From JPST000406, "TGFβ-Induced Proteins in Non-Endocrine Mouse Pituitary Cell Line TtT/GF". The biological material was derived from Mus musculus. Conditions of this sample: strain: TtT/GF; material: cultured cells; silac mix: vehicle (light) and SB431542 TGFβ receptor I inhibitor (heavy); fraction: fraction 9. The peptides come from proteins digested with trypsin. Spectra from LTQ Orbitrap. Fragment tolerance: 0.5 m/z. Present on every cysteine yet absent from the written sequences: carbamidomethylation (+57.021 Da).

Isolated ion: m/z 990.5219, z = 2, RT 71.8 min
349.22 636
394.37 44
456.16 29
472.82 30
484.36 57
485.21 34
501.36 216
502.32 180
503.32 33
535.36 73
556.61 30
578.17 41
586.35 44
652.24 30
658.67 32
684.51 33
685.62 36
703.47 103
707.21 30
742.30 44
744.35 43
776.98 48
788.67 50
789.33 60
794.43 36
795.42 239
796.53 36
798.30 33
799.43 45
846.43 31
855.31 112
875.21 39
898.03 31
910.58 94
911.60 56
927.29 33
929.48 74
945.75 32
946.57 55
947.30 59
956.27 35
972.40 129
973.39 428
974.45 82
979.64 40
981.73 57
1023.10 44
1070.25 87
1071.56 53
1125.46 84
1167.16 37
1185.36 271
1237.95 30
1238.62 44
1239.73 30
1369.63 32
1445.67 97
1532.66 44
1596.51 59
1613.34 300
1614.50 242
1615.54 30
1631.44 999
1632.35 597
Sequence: LVQAAQMLQSDPYSVPAR(+6) (probable, 90%)
Modifications: a heavy SILAC label on R18
Chemical formula: C80[13C]6H140N24O27S
Calculated mass: 1979.0242 Da
Bonds covered: 8 of 17
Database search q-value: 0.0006
Protein match: Vinculin (Vcl, Q64727)
Protein's organism: Mus musculus
Precursor neutral mass: 1979.029 Da
Stretches of unproven order: L1-Q6, Q9-S10, P12-Y13, P16-R18
Ions assigned: b15 = 1631.44; y3 = 349.22; b15 iso1 = 1632.35; b11 = 1185.36; y7 = 795.42; b8 = 855.31; b13 = 1445.67; y8 = 910.58; b10 = 1070.25; y10 = 1125.46; y5 = 535.36; y8 iso1 = 911.60; b7 = 742.30; y11 = 1238.62; b14 = 1532.66; b4-H2O = 394.37; y7 iso1 = 796.53; y12 = 1369.63; y11 iso1 = 1239.73